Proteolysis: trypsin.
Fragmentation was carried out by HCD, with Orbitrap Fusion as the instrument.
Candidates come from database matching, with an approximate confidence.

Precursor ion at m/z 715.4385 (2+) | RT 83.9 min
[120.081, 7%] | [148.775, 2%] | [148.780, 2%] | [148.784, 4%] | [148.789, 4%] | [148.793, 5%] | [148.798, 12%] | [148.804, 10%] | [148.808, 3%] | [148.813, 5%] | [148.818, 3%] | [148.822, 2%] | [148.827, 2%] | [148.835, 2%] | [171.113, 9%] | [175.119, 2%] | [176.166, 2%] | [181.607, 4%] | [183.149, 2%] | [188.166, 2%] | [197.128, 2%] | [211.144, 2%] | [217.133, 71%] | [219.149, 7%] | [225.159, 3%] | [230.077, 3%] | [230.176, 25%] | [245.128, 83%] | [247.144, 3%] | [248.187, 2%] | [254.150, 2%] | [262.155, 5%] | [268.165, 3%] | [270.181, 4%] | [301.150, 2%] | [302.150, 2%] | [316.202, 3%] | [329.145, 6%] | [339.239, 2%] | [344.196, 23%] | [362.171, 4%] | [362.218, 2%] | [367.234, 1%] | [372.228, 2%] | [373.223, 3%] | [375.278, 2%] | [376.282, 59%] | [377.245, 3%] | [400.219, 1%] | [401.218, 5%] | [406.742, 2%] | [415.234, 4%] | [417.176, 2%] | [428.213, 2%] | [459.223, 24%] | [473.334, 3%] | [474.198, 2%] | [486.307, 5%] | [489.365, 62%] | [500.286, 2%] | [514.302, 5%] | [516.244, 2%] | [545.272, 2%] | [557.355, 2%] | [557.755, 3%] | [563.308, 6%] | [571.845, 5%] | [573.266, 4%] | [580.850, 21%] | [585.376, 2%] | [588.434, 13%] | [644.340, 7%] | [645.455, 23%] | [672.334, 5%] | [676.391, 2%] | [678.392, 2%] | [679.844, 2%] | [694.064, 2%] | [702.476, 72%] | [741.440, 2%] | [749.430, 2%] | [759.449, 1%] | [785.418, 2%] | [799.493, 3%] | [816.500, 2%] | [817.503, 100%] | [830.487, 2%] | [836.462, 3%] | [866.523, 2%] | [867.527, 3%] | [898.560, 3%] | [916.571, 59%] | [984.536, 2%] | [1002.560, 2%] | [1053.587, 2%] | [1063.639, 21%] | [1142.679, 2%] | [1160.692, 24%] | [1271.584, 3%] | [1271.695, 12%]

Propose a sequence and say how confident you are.
IGVPFVDGGVIK[TMT6plex]
P(correct): 0.99

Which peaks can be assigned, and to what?
imm(F) (120.081), b2 (171.113), int VP (197.128), int PF-CO (217.133), int FV-CO (219.149), int DGG (230.077), int PF (245.128), int FV (247.144), int GVP (254.150), b3 (270.181), int VDGG (329.145), a4 (339.239), int VPF (344.196), int FVD (362.171), b4 (367.234), y1 (376.282), int GVPF (401.218), int PFVD (459.223), a5 (486.307), y2 (489.365), b5 (514.302), int PFVDG (516.244), y9-H2O++ (571.845), int PFVDGG (573.266), y9++ (580.850), y3 (588.434), y4 (645.455), y5 (702.476), b8 (785.418), y6-H2O (799.493), y6 (817.503), y7-H2O (898.560), y7 (916.571), y8 (1063.639), y9-H2O (1142.679), y9 (1160.692)

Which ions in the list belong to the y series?
y1, y2, y3, y4, y5, y6, y7, y8 and y9.